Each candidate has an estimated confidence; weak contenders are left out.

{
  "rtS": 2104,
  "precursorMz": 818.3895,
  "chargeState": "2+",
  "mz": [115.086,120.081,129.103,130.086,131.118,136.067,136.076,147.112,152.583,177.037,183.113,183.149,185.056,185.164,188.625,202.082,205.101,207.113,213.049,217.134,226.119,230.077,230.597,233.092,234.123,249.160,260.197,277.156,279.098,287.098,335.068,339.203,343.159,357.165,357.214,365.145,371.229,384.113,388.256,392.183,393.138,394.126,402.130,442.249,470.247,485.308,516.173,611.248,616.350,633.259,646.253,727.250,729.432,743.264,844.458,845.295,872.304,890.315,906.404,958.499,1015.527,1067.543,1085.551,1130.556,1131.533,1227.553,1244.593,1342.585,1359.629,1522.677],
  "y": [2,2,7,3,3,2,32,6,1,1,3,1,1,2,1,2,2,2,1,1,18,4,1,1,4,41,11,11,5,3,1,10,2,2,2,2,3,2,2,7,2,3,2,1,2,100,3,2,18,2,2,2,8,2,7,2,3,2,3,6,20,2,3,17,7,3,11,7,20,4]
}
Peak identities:
y(1) +K 147.11
y(2) +I 260.20
y(3) +Q 388.26
y(4) +P 485.31
y(5) +M 616.35
y(6) +L 729.43
y(7) +D 844.46
y(8) +N 958.50
y(9) +G 1015.53
y(10) +N(deam) 1130.56
y(11) +N 1244.59
y(12) +D 1359.63
y(13) +Y 1522.68
b(2) +IY 277.16
b(3) +D 392.18
y(1)-H2O 129.10
y(1)-NH3 130.09
y(3)-NH3 371.23
y(11)-NH3 1227.55
y(12)-NH3 1342.59
b(8)-NH3 890.32
a(2) 249.16
int DN-CO 202.08
int PQ 226.12
int DN 230.08
int YD 279.10
int NN(deam)G 287.10
int PQI 339.20
int NDL 343.16
int YDN 393.14
int LMPQ 470.25
Y immonium 136.08
Likeliest peptide: IYDNN(deam)GNDLMPQIK [confident, 99%]
Mods: deamidation on N5 | Mass error: +2.1 ppm | Intensity explained: 83% | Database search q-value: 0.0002 | Source protein: Maltose-6'-phosphate glucosidase MalH (malH, B0MHY0) | Neutral mass: 1634.764 Da | Residues the ladder does not order: none

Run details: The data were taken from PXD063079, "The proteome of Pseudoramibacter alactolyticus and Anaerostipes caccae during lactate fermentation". The study's record names Anaerostipes caccae and Pseudoramibacter alactolyticus. Conditions of this sample: material: cells; time: mid-exponential phase. Proteolytic enzyme: trypsin. For these measurements the instrument was Q Exactive and fragmentation was done by HCD.